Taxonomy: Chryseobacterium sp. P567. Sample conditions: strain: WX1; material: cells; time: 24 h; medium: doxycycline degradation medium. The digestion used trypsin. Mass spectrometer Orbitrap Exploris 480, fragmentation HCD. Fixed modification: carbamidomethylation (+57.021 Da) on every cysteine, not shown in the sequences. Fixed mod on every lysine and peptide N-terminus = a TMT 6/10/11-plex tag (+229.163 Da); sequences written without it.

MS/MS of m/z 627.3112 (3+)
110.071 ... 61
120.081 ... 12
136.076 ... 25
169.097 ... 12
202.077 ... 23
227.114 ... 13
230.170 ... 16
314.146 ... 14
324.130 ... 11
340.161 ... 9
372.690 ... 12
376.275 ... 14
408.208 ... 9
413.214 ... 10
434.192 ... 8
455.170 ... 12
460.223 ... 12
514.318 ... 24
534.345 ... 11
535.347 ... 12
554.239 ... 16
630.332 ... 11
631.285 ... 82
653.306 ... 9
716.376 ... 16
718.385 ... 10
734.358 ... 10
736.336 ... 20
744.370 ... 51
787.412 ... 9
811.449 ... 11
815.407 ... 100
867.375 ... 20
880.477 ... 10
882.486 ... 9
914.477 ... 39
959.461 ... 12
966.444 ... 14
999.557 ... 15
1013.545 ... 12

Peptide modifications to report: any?
None to report.

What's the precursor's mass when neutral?
Neutral mass = 3 × (m/z − 1.00728) = 1878.912 Da.

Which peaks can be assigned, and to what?
  110.071 imm. H
  227.114 y(2)
  230.170 tag ion
  314.146 y(3)
  324.130 GHE internal
  340.161 y(6)²⁺
  413.214 y(4)
  434.192 y(8)²⁺
  455.170 MGHE internal
  460.223 b(2)
  631.285 b(4)
  716.376 a(5)
  734.358 b(12)²⁺
  736.336 y(7)
  744.370 b(5)
  787.412 a(6)
  815.407 b(6)
  867.375 y(8)
  914.477 b(7)
  966.444 y(9)
  1013.545 b(8)

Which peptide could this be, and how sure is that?
DDNGLAVVMGHEVSHA
Confidence in the match: very strong

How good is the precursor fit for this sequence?
Computed m/z 627.3105, giving +1.1 ppm error.

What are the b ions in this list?
b2, b4, b5, b6, b7, b8 and b12.

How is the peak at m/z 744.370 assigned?
The peak at m/z 744.370 is b(5): the first 5 residues (DDNGL), charge 1+.

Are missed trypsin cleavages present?
Count: 0.